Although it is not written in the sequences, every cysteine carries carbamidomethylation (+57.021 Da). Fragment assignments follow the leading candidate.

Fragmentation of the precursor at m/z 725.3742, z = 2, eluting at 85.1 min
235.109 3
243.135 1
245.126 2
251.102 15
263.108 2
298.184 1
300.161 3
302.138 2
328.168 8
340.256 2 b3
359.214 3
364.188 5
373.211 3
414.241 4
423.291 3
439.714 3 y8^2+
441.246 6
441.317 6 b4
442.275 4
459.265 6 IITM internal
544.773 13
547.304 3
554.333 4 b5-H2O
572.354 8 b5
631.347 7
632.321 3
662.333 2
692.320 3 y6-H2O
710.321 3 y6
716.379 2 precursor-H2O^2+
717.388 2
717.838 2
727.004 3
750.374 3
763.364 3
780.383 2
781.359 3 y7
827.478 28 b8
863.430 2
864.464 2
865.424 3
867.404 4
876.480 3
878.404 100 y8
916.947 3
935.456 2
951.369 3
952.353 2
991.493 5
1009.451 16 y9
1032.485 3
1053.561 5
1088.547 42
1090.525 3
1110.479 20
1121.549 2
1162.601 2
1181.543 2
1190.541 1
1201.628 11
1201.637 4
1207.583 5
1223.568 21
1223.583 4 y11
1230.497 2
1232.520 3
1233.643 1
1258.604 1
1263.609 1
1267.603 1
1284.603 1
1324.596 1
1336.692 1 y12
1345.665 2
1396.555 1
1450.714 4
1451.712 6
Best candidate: LIITMPASMSTER
Estimated probability: 0.99
Chemical formula: C61H108N16O20S2; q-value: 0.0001; Observed mass: 1448.734 Da; Order not fixed by the main ion series: M9-R13

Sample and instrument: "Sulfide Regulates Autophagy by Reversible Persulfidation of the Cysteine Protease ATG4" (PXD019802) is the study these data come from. Sample source (organism): Arabidopsis thaliana. The study asks whether hydrogen sulfide controls autophagy in Arabidopsis through persulfidation of the cysteine protease ATG4. For proteomics, leaves of soil-grown wild-type plants sprayed with water or abscisic acid (ABA) for 0, 3 and 6 h were enriched for persulfidated proteins. Three biological replicates were analysed by DDA and SWATH-MS. Sample details: genotype: wild type; material: leaf; treatment: abscisic acid; time: 3 h; medium: soil; extract: persulfidated proteins (tag-switch, streptavidin enrichment). Digestion of the proteins employed trypsin. Instrument used: TripleTOF 5600.